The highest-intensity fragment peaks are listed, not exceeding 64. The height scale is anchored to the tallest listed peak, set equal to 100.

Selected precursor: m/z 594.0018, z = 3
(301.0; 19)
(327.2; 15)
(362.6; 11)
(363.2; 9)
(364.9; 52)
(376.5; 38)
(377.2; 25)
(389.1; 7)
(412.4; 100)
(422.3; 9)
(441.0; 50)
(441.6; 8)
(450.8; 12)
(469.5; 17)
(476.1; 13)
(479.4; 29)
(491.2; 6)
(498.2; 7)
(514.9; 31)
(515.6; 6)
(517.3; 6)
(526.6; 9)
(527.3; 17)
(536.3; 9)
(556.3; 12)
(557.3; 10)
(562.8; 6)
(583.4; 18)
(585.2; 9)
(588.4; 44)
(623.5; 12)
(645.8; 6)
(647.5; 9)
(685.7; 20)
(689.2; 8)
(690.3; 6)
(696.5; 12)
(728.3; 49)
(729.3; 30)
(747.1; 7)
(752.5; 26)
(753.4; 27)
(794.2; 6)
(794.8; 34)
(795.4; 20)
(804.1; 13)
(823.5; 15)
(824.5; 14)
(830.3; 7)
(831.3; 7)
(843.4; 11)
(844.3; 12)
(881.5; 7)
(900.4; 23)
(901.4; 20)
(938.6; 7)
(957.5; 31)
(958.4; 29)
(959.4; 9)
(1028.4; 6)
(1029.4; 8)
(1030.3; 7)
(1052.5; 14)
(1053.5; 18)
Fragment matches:
364.9: y6++
389.1: y3
412.4: b7++
422.3: y7++
441.0: b8++
450.8: y8++
469.5: b9++
479.4: y9++
514.9: y10++
517.3: y4
527.3: b10++
556.3: b4
623.5: b12-H2O++
696.5: b13++
728.3: y6
729.3: y6 isotope
747.1: b14++
752.5: b6
795.4: a7
823.5: b7
843.4: y7
900.4: y8
957.5: y9
1028.4: y10
1052.5: b10
ID: [+229.1629]-LVGGPVAGGDPNQTIR
Certainty: near certain
Mass error: -0.3 ppm
Organism: Homo sapiens

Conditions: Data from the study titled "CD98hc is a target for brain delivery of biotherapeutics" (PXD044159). The sample was obtained from Homo sapiens. Cleavage enzyme: trypsin. Fragmentation by CID; spectra measured on Orbitrap Fusion. Fragment tolerance: 0.5 m/z.